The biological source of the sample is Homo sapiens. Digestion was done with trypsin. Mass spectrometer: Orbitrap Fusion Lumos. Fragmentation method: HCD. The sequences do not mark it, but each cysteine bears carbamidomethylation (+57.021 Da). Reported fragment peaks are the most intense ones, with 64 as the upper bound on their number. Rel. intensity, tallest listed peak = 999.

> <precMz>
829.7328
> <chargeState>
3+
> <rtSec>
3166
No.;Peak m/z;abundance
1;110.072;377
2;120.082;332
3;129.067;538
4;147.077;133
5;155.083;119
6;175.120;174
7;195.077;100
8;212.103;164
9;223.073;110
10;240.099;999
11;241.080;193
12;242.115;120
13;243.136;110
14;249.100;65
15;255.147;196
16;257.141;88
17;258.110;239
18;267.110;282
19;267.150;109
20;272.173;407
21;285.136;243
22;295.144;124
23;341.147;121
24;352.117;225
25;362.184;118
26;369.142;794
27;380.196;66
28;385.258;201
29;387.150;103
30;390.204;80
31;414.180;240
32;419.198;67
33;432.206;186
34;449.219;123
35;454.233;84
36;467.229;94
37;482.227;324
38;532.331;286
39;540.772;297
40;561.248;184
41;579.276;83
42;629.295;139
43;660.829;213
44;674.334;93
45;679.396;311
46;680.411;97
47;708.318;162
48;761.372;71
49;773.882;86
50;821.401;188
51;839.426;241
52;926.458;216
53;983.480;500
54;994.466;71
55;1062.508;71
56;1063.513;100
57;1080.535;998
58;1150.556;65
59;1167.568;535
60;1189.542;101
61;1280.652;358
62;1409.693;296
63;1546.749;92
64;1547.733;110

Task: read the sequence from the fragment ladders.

The precursor's neutral mass is 2486.177 Da, given m/z 829.7328 and charge 3+.

Start at 19.018 (water plus a proton) and follow the y series from the C-terminus:
y1 175.120: +156.102 = R
y2 272.173: +97.053 = P
y3 385.258: +113.085 = L/I
y4 532.331: +147.073 = F
y5 679.396: +147.065 = F
y6 839.426: +160.030 = C(+57.02)
y7 926.458: +87.032 = S
y8 983.480: +57.022 = G
y9 1080.535: +97.055 = P
y10 1167.568: +87.033 = S
y11 1280.652: +113.084 = L/I
y12 1409.693: +129.041 = E
y13 1546.749: +137.056 = H
Between the last y ion and the whole peptide (MH+): 940.43 = an unread stretch

The b series goes from the N-terminus, and its starting value is a proton (1.007):
b2 258.110: +257.103 = possibly A + W, or C(+57.02) + P, or E + Q
b3 387.150: +129.040 = E

Given the precursor mass, the b ion at 387.150 and the y ion at 1546.749 break bonds that are 554.29 apart: an unread stretch

What the steps support is [257.103 Da]E[554.29 Da]HELSPGSCFFLPR; they leave the rest open. Leu and Ile weigh the same, so both are written L.

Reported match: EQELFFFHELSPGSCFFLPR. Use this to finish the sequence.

EQ accounts for the 257.103 gap (calc. 257.101).
LFFF accounts for the 554.29 gap (calc. 554.289).
Calculated mass 2486.173 Da; observed 2486.177 Da.

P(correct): 99%
Fragment assignments:
imm. H: 110.072
imm. F: 120.082
int(PG): 155.083
y1: 175.120
b2-H2O: 240.099
b2-NH3: 241.080
int(SPG): 242.115
int(EL): 243.136
int(HE-H2O): 249.100
y2-NH3: 255.147
int(FH-CO): 257.141
b2: 258.110
int(HE): 267.110
int(FF-CO): 267.150
y2: 272.173
int(FH): 285.136
int(FF): 295.144
int(HEL-H2O): 362.184
b3-H2O: 369.142
int(HEL): 380.196
y3: 385.258
b3: 387.150
int(ELF): 390.204
int(FHE): 414.180
int(FFH): 432.206
int(HELS): 467.229
b4-H2O: 482.227
y4: 532.331
y9^2: 540.772
int(FFHE): 561.248
int(FFFH): 579.276
b5-H2O: 629.295
y5: 679.396
y13^2: 773.882
y6: 839.426
y7: 926.458
y8: 983.480
y9-NH3: 1063.513
y9: 1080.535
y10: 1167.568
b9-H2O: 1189.542
y11: 1280.652
y12: 1409.693
y13: 1546.749